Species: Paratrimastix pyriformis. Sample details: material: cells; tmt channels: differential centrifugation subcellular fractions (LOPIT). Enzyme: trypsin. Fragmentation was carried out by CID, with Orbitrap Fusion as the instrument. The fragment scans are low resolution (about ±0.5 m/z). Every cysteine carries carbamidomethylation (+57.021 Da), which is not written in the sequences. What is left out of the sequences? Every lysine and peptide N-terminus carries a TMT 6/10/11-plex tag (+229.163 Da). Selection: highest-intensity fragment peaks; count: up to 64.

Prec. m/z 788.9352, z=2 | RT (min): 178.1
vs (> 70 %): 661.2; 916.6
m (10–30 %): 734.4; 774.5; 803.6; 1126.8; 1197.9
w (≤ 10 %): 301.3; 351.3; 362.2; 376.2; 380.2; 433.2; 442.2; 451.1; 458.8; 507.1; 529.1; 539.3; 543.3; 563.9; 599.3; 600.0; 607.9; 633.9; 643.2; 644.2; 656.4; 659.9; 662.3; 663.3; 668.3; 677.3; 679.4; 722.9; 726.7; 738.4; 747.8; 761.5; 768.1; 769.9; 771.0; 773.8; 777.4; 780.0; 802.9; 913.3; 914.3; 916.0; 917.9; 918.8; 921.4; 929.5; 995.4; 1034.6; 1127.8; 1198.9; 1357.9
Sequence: ALELFLPIACSN [0.99]
Elemental formula: C69[13C]4H118N15[15N]O20S | Monoisotopic mass: 1575.8534 Da | Backbone bonds with an ion: 7 of 11 | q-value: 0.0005 | Taxon: Paratrimastix pyriformis | Measured neutral mass: 1575.856 Da | Termini: one end was not made by the enzyme
Fragment matches: b6 (916.6), y6 (661.2), b5 (803.6), y7 (774.5), b8 (1126.8), b9 (1197.9), b4 (656.4), b10 (1357.9), y4 (451.1), y3 (380.2), b3 (543.3), y6 isotope (662.3), p-H2O^2 (780.0), y8 (921.4), y9 (1034.6), b8 isotope (1127.8), b9 isotope (1198.9)